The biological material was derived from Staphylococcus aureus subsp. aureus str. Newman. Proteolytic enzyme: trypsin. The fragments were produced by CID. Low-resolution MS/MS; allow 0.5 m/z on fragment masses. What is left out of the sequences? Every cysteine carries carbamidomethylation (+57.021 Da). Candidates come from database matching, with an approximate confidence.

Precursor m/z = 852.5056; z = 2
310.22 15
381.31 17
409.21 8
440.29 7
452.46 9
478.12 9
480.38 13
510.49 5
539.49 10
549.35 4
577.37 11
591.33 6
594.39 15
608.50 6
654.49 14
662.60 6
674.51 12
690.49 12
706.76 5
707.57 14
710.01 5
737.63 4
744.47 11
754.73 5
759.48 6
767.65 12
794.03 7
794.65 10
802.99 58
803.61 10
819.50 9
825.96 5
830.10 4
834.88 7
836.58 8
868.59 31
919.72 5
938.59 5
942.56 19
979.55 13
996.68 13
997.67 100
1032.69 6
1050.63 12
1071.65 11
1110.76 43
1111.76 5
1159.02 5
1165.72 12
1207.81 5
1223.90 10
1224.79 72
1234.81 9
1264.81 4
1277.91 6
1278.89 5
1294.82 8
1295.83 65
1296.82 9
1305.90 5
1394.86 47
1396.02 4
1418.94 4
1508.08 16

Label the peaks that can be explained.
b3 310.22
a4 381.31
y4 440.29
a5 452.46
b5 480.38
y5 539.49
b6-NH3 577.37
b6 594.39
y6 654.49
b7-NH3 690.49
b7 707.57
y14++ 754.73
y7 767.65
y15-H2O++ 794.03
y15++ 802.99
b8-NH3 819.50
b8 836.58
y8 868.59
b9-H2O 919.72
y9-H2O 979.55
y9 997.67
b10-H2O 1032.69
b10 1050.63
y10 1110.76
y10 M+1 1111.76
b11 1165.72
y11-NH3 1207.81
y11 1224.79
b12 1264.81
y12-H2O 1277.91
y12-H2O M+1 1278.89
y12 1295.83
y12 M+1 1296.82
y13 1394.86
y13 M+1 1396.02
b14-H2O 1418.94
y14 1508.08

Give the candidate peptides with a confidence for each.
{"VPIVANLETLDVTALK[Label:13C(6)15N(2)]": "very strong"}